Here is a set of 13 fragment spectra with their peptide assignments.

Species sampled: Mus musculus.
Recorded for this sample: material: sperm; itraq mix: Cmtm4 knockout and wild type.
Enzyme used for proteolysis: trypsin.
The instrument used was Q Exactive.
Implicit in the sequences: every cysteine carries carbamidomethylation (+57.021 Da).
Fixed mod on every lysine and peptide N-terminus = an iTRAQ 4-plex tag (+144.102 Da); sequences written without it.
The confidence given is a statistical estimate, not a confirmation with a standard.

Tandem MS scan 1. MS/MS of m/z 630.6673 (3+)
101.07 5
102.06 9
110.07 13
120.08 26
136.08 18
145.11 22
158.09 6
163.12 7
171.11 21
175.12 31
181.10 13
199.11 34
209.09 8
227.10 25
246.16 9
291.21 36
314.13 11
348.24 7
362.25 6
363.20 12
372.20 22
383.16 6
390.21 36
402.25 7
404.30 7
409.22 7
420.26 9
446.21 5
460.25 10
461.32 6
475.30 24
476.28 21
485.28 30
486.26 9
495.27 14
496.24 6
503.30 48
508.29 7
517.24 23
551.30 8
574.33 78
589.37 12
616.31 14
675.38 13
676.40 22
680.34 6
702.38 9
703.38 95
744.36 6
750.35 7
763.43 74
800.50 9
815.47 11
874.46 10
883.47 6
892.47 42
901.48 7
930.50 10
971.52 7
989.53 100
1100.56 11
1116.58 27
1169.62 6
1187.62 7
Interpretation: TGSIAEPTPESSILSTR
Match probability: 99%
Lower-ranked matches: none close
Modifications: only the fixed ones | Calculated mass: 1888.9864 Da | Backbone bonds with an ion: 13 of 16 | Species: Mus musculus
Peak labels:
ion	m/z
y1	175.12
y3	363.20
y4	476.28
y5	589.37
y6	676.40
y7	763.43
y8	892.47
y9	989.53
y9(2+)	495.27
y11	1187.62
b1	246.16
b3	390.21
b4	503.30
b5	574.33
b6	703.38
b8	901.48
y1-NH3	158.09
y8-H2O	874.46
y9-H2O	971.52
y11-H2O	1169.62
b3-H2O	372.20
b4-H2O	485.28
b8-H2O	883.47
a4	475.30
a6	675.38
internal-PT-CO	171.11
internal-PT-H2O	181.10
internal-PT	199.11
internal-EP-H2O	209.09
internal-EP	227.10
internal-PES	314.13
Imm-E	102.06
tag ion	145.11

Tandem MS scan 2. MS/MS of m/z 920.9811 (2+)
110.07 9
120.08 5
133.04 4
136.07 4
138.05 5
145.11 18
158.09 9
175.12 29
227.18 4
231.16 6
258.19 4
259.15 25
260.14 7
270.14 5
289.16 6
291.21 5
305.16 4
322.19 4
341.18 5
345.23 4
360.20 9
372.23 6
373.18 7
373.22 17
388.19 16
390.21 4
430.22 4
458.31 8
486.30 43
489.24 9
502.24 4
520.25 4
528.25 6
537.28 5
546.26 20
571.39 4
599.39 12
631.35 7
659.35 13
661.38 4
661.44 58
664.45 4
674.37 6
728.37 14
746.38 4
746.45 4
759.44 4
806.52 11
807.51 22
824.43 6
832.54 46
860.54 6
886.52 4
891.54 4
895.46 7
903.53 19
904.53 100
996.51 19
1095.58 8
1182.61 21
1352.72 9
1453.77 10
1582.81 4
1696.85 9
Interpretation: NETGLSVTASSLFTGGR
Match probability: 99%
Lower-ranked matches: none close
Modifications: only the fixed ones | Calculated mass: 1839.9448 Da | Backbone bonds with an ion: 13 of 16 | Species: Mus musculus
Peak labels:
ion	m/z
y1	175.12
y3	289.16
y4	390.21
y5	537.28
y8	824.43
y9	895.46
y10	996.51
y11	1095.58
y12	1182.61
y14	1352.72
y15	1453.77
y16	1582.81
b1	259.15
b2	388.19
b3	489.24
b4	546.26
b5	659.35
b6	746.38
y1-NH3	158.09
y4-NH3	373.18
y5-NH3	520.25
b4-H2O	528.25
b6-H2O	728.37
a1	231.16
a2	360.20
a5	631.35
Imm-F	120.08
tag ion	145.11

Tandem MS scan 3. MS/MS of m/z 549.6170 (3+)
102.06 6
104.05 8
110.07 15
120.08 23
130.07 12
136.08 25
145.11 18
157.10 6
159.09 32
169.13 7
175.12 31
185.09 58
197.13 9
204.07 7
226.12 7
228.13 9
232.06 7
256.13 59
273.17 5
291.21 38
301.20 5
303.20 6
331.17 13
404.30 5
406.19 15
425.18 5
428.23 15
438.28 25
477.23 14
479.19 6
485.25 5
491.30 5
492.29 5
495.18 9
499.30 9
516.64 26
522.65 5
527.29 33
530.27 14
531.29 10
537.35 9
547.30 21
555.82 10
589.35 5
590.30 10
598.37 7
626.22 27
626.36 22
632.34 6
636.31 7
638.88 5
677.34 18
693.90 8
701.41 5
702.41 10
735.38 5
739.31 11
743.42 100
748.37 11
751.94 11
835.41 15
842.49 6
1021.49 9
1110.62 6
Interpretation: GEPVVWSASGWTAR
Match probability: 99%
Lower-ranked matches: none close
Modifications: only the fixed ones | Calculated mass: 1645.8334 Da | Backbone bonds with an ion: 9 of 13 | Species: Mus musculus
Peak labels:
ion	m/z
y1	175.12
y5	590.30
y6	677.34
y7	748.37
y8	835.41
y9	1021.49
b2	331.17
b3	428.23
b4	527.29
b5	626.36
a4	499.30
a5	598.37
Imm-E	102.06
Imm-W	159.09
tag ion	145.11

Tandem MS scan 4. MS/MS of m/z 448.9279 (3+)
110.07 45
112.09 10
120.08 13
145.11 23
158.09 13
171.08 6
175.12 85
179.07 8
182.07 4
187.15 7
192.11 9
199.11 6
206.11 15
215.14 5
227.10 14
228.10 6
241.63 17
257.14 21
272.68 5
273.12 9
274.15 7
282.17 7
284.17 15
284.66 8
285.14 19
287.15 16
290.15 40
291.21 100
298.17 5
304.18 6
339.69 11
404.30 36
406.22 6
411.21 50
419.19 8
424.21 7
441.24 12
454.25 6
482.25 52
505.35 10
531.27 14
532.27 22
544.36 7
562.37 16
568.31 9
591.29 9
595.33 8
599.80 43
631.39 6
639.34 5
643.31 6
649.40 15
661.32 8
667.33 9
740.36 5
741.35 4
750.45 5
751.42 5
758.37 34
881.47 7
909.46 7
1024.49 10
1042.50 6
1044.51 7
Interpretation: EHALTSGTIK
Match probability: 99%
Lower-ranked matches: none close
Modifications: only the fixed ones | Calculated mass: 1343.7652 Da | Backbone bonds with an ion: 9 of 9 | Species: Mus musculus
Peak labels:
ion	m/z
y1	291.21
y2	404.30
y3	505.35
y4	562.37
y5	649.40
y6	750.45
b1	274.15
b2	411.21
b2(2+)	206.11
b3	482.25
b3(2+)	241.63
b4	595.33
b4(2+)	298.17
y4-H2O	544.36
y4-H2O(2+)	272.68
y5-H2O	631.39
b5-H2O(2+)	339.69
a3	454.25
internal-LT-CO	187.15
internal-LT	215.14
Imm-H	110.07
tag ion	145.11

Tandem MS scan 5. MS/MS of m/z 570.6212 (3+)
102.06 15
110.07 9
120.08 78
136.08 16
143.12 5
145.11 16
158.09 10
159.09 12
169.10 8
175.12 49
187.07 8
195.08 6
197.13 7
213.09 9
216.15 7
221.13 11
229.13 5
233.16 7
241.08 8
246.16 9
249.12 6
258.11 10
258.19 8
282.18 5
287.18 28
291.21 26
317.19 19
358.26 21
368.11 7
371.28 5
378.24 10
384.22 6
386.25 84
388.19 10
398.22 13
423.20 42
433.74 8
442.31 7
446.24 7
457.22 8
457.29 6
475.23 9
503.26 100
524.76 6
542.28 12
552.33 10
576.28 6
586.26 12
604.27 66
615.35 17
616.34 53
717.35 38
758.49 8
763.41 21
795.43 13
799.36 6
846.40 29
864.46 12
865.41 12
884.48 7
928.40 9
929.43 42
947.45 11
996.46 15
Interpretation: DQSELETFIGEAAR
Match probability: 99%
Lower-ranked matches: none close
Modifications: only the fixed ones | Calculated mass: 1708.8390 Da | Backbone bonds with an ion: 12 of 13 | Species: Mus musculus
Peak labels:
ion	m/z
y1	175.12
y2	246.16
y3	317.19
y4	446.24
y5	503.26
y6	616.34
y7	763.41
y8	864.46
b2	388.19
b3	475.23
b4	604.27
b5	717.35
b6	846.40
b7	947.45
y1-NH3	158.09
y2-NH3	229.13
b4-H2O	586.26
b7-H2O	929.43
a4	576.28
internal-GE	187.07
internal-TF-CO	221.13
internal-TF	249.12
internal-GEA	258.11
Imm-E	102.06
Imm-F	120.08
tag ion	145.11

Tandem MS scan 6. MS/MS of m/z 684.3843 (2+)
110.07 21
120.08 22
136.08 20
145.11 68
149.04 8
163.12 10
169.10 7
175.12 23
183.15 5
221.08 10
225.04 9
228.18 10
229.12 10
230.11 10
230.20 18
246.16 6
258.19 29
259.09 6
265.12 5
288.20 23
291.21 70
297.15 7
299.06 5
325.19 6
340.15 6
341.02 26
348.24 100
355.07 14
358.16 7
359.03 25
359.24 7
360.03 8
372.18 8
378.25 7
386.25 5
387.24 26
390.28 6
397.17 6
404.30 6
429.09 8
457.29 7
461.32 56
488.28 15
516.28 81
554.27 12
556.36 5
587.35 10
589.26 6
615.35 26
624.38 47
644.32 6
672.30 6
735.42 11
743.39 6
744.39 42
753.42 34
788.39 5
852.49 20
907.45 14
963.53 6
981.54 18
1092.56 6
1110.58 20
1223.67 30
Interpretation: LEEVEYLGK
Match probability: 99%
Lower-ranked matches: none close
Modifications: only the fixed ones | Calculated mass: 1366.7588 Da | Backbone bonds with an ion: 8 of 8 | Species: Mus musculus
Peak labels:
ion	m/z
y1	291.21
y2	348.24
y3	461.32
y4	624.38
y5	753.42
y6	852.49
y7	981.54
y8	1110.58
b1	258.19
b2	387.24
b3	516.28
b4	615.35
b5	744.39
b6	907.45
y5-H2O	735.42
y7-H2O	963.53
y8-H2O	1092.56
a1	230.20
a2	359.24
a3	488.28
a4	587.35
internal-EV	229.12
internal-EE	259.09
internal-EEV-H2O	340.15
internal-EEV	358.16
Imm-Y	136.08
tag ion	145.11

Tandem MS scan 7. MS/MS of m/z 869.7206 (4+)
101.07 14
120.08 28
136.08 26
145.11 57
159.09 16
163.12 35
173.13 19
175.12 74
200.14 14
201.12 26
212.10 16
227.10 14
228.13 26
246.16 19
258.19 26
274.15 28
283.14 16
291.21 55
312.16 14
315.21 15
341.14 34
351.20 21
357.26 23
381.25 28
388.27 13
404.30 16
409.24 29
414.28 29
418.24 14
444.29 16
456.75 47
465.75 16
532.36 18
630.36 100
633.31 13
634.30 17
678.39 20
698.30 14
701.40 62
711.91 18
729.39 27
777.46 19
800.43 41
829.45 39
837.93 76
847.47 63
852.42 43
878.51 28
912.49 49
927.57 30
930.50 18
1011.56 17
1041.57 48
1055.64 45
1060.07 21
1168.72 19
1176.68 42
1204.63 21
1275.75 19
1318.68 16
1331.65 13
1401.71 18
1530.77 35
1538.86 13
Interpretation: IVSGEAQTVQVTPENLQDFVGKPVFTVER
Match probability: 99%
Lower-ranked matches: none close
Modifications: only the fixed ones | Calculated mass: 3474.8602 Da | Backbone bonds with an ion: 13 of 28 | Species: Mus musculus
Peak labels:
ion	m/z
y1	175.12
y7	847.47
y9	1176.68
y10	1275.75
y11(2+)	711.91
y17(2+)	1060.07
b1	258.19
b2	357.26
b3	444.29
b5	630.36
b6	701.40
b7	829.45
b8	930.50
b8-H2O	912.49
internal-PEN	341.14
Imm-Q	101.07
Imm-F	120.08
tag ion	145.11

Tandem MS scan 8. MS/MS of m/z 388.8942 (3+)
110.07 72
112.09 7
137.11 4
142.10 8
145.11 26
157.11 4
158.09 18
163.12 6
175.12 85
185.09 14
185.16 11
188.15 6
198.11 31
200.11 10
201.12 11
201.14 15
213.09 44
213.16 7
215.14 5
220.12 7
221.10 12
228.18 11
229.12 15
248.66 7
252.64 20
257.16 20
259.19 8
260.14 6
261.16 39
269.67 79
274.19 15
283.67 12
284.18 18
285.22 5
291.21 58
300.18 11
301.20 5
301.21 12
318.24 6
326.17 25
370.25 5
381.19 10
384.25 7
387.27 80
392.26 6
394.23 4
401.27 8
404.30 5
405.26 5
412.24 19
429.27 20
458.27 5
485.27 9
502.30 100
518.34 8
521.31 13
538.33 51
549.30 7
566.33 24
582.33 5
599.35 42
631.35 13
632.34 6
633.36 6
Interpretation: RQHPDLVR
Match probability: 99%
Lower-ranked matches: none close
Modifications: only the fixed ones | Calculated mass: 1163.6645 Da | Backbone bonds with an ion: 7 of 7 | Species: Mus musculus
Peak labels:
ion	m/z
y1	175.12
y2	274.19
y3	387.27
y4	502.30
y5	599.35
y5(2+)	300.18
b1	301.21
b2	429.27
b2(2+)	215.14
b3	566.33
b3(2+)	283.67
y1-H2O	157.11
y1-NH3	158.09
y2-NH3	257.16
y3-NH3	370.25
y4-NH3	485.27
y5-NH3	582.33
b2-NH3	412.24
b3-NH3	549.30
b5-NH3(2+)	381.19
a2	401.27
a3	538.33
internal-PD-CO	185.09
internal-LV-CO	185.16
internal-DL-CO	201.12
internal-PD	213.09
internal-LV	213.16
internal-DL	229.12
internal-PDL	326.17
Imm-H	110.07
Imm-R-NH3	112.09
tag ion	145.11

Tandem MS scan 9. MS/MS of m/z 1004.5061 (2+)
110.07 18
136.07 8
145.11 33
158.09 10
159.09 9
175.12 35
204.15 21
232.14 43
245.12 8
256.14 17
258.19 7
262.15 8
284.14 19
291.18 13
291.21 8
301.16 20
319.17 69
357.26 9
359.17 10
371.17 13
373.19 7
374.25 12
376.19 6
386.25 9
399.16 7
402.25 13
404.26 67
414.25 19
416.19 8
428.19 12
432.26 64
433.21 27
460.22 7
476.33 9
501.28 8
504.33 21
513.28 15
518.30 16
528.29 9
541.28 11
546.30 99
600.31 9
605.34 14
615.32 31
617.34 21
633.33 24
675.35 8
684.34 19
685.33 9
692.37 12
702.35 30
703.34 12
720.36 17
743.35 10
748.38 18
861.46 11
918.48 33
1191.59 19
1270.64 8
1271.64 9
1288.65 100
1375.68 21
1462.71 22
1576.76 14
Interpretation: SSLNSSPWSGLMALGNSR
Match probability: 99%
Lower-ranked matches: none close
Modifications: only the fixed ones | Calculated mass: 2006.9966 Da | Backbone bonds with an ion: 16 of 17 | Species: Mus musculus
Peak labels:
ion	m/z
y1	175.12
y2	262.15
y3	376.19
y4	433.21
y6	617.34
y7	748.38
y8	861.46
y9	918.48
y11	1191.59
y12	1288.65
y13	1375.68
y15	1576.76
b1	232.14
b2	319.17
b3	432.26
b4	546.30
b5	633.33
b6	720.36
b13	1462.71
y1-NH3	158.09
y2-NH3	245.12
y3-NH3	359.17
y4-NH3	416.19
y6-NH3	600.31
y12-H2O	1270.64
b2-H2O	301.16
b3-H2O	414.25
b4-H2O	528.29
b5-H2O	615.32
b6-H2O	702.35
a1	204.15
a2	291.18
a3	404.26
a4	518.30
a5	605.34
a6	692.37
internal-PW-CO	256.14
internal-PW	284.14
internal-SPW	371.17
internal-GLMA	373.19
internal-PWSG	428.19
internal-PWSGL	541.28
Imm-W	159.09
tag ion	145.11
y12-H2O 13C	1271.64

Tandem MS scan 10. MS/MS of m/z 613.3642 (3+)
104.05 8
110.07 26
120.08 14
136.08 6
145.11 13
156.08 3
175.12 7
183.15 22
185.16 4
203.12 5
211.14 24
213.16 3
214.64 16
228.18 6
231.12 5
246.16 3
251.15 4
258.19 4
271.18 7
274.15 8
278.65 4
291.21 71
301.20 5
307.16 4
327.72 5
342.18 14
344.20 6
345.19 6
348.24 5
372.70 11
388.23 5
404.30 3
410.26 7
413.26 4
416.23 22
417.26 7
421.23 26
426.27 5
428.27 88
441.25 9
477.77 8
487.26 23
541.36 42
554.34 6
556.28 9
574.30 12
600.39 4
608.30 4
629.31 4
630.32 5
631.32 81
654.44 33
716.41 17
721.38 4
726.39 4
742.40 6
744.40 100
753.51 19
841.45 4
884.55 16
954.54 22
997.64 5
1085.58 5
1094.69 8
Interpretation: EAAASGLPLMVIIHK
Match probability: 99%
Lower-ranked matches: none close
Modifications: only the fixed ones | Calculated mass: 1837.0739 Da | Backbone bonds with an ion: 14 of 14 | Species: Mus musculus
Peak labels:
ion	m/z
y1	291.21
y2	428.27
y2(2+)	214.64
y3	541.36
y3(2+)	271.18
y4	654.44
y4(2+)	327.72
y5	753.51
y6	884.55
y7	997.64
y8	1094.69
b1	274.15
b2	345.19
b3	416.23
b4	487.26
b5	574.30
b6	631.32
b7	744.40
b8	841.45
b9	954.54
b10	1085.58
y2-H2O	410.26
b5-H2O	556.28
b7-H2O	726.39
a1	246.16
a3	388.23
a7	716.41
internal-LP-CO	183.15
internal-VI-CO	185.16
internal-MV-CO	203.12
internal-LP	211.14
internal-VI	213.16
internal-MV	231.12
internal-IH	251.15
internal-PLM	342.18
internal-LMV	344.20
internal-PLMV	441.25
internal-PLMVI	554.34
Imm-M	104.05
Imm-H	110.07
tag ion	145.11

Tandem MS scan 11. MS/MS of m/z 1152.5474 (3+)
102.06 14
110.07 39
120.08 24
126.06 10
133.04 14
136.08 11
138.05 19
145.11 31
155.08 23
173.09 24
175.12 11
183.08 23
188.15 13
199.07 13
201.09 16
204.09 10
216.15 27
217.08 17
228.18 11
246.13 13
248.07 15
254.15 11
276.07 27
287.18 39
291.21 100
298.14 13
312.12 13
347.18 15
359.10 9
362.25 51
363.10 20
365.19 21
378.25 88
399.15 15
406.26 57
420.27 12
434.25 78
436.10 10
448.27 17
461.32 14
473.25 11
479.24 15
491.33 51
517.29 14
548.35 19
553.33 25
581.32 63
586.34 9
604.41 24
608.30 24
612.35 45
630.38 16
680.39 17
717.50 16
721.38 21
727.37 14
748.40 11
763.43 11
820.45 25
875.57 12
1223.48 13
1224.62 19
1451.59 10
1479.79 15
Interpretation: AAFFVTLDESEQGYREEDPEASIDSYAK
Match probability: 90%
Lower-ranked matches: none close
Modifications: only the fixed ones | Calculated mass: 3454.6296 Da | Backbone bonds with an ion: 10 of 27 | Species: Mus musculus
Peak labels:
ion	m/z
y1	291.21
y2	362.25
y4	612.35
y5	727.37
y10	1224.62
b1	216.15
b2	287.18
b3	434.25
b4	581.32
b5	680.39
b6-H2O	763.43
a1	188.15
a3	406.26
a4	553.33
internal-PEA	298.14
Imm-E	102.06
Imm-F	120.08
Imm-Y	136.08
tag ion	145.11

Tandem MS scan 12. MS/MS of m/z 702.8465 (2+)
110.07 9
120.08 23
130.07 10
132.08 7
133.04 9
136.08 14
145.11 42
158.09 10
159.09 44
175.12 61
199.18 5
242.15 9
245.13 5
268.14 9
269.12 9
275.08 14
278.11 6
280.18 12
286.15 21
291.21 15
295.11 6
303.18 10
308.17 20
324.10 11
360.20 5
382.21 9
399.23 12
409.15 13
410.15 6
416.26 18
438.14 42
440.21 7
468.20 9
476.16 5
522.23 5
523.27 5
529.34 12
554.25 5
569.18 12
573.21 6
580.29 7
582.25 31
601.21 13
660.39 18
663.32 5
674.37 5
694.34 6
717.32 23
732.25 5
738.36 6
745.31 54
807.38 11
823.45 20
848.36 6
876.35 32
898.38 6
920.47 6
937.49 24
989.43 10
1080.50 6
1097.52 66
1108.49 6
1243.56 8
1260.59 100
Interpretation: YCNYMILQR
Match probability: 99%
Lower-ranked matches: none close
Modifications: only the fixed ones | Calculated mass: 1403.6812 Da | Backbone bonds with an ion: 8 of 8 | Species: Mus musculus
Peak labels:
ion	m/z
y1	175.12
y2	303.18
y3	416.26
y4	529.34
y5	660.39
y6	823.45
y7	937.49
y8	1097.52
b1	308.17
b2	468.20
b3	582.25
b4	745.31
b5	876.35
b6	989.43
y1-NH3	158.09
y2-NH3	286.15
y3-NH3	399.23
y7-NH3	920.47
y8-NH3	1080.50
a1	280.18
a2	440.21
a3	554.25
a4	717.32
a5	848.36
precursor-NH3(2+)	694.34
internal-LQ	242.15
internal-MI	245.13
internal-CN	275.08
internal-NY	278.11
internal-YM	295.11
internal-NYM	409.15
internal-CNY	438.14
internal-NYMI	522.23
internal-CNYM	569.18
Imm-C(cam)	133.04
Imm-Y	136.08
tag ion	145.11

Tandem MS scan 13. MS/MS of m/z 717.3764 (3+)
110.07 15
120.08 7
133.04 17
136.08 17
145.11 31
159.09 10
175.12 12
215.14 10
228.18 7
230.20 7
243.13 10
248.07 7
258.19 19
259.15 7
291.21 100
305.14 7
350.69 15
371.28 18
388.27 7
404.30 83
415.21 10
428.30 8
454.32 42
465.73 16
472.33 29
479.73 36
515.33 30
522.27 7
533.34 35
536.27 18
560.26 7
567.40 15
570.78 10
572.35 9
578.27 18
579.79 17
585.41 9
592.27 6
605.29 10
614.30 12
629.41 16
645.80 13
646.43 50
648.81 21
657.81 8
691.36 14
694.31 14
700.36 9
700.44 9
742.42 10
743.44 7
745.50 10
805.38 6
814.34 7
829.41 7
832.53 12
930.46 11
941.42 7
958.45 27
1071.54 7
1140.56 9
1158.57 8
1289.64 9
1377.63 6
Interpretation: HFRDEELSCSVLELK
Match probability: 99%
Lower-ranked matches: none close
Modifications: only the fixed ones | Calculated mass: 2149.1081 Da | Backbone bonds with an ion: 11 of 14
Peak labels:
ion	m/z
y1	291.21
y2	404.30
y3	533.34
y4	646.43
y5	745.50
y6	832.53
b4	700.36
b4(2+)	350.69
b5	829.41
b5(2+)	415.21
b6	958.45
b6(2+)	479.73
b7	1071.54
b7(2+)	536.27
b8	1158.57
b8(2+)	579.79
b14(2+)	930.46
y3-H2O	515.33
b6-NH3	941.42
b8-H2O	1140.56
b8-H2O(2+)	570.78
b10-H2O(2+)	694.31
internal-EL-CO	215.14
internal-EL	243.13
internal-SC	248.07
Imm-H	110.07
Imm-F	120.08
Imm-C(cam)	133.04
tag ion	145.11